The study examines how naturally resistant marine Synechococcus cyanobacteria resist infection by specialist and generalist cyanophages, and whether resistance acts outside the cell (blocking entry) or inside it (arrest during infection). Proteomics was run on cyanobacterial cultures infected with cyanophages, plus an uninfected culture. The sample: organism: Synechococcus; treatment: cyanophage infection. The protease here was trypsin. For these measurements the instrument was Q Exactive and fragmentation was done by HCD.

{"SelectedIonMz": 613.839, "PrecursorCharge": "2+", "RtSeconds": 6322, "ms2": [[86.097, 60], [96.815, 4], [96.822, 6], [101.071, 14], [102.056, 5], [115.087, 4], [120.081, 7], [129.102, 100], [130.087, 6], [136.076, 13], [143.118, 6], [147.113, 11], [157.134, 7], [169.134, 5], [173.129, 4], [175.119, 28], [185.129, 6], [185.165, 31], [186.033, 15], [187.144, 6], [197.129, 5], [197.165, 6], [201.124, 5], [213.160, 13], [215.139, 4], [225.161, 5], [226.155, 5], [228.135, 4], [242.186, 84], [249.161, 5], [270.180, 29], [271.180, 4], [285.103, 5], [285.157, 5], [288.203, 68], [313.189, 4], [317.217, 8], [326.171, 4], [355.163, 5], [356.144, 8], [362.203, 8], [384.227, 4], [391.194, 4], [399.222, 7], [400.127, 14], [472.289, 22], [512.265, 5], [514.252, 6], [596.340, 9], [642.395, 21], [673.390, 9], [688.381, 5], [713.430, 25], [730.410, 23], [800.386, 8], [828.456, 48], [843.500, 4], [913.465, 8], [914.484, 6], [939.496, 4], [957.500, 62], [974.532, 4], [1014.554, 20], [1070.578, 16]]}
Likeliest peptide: (+57.02)-VLEDAGLPVTR
ID confidence: 0.80
Other possibilities: none
Neutral mass: 1225.663 Da
Interpreted peaks: immonium L/I = 86.097, immonium E = 102.056, a1 = 129.102, PV-CO internal = 169.134, VT-CO internal = 173.129, y1 = 175.119, PV internal = 197.129, VT internal = 201.124, a2 = 242.186, b2 = 270.180, y6-NH3²⁺ = 313.189, b3 = 399.222, y4 = 472.289, b4 = 514.252, y6 = 642.395, y7 = 713.430, y8 = 828.456, y9-H2O = 939.496, y9 = 957.500, y10 = 1070.578